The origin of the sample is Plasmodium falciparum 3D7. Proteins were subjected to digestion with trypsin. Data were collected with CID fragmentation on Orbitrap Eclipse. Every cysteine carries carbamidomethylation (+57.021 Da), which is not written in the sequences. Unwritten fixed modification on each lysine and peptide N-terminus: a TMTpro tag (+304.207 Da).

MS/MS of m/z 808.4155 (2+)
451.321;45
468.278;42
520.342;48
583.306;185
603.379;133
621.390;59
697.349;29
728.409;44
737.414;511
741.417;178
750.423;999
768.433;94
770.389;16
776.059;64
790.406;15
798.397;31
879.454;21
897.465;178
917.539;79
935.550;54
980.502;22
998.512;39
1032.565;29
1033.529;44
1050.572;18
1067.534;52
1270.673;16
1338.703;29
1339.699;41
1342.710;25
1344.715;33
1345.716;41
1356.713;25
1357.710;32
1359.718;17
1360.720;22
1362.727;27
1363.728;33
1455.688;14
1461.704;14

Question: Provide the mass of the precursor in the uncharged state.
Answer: 1614.816 Da, which is the difference m/z − 1.00728 multiplied by 2.

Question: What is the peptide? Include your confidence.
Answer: YDNTVTS[Phospho]K
Probability: 99%

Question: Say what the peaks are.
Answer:
451.321 y1 +K
1033.529 y6
468.278 b1 +Y
583.306 b2 +D
697.349 b3 +N
798.397 b4 +T
897.465 b5 +V
998.512 b6 +T
520.342 y2-H3PO4
621.390 y3-H3PO4
935.550 y6-H3PO4
1050.572 y7-H3PO4
879.454 b5-H2O
980.502 b6-H2O
1067.534 b7-H3PO4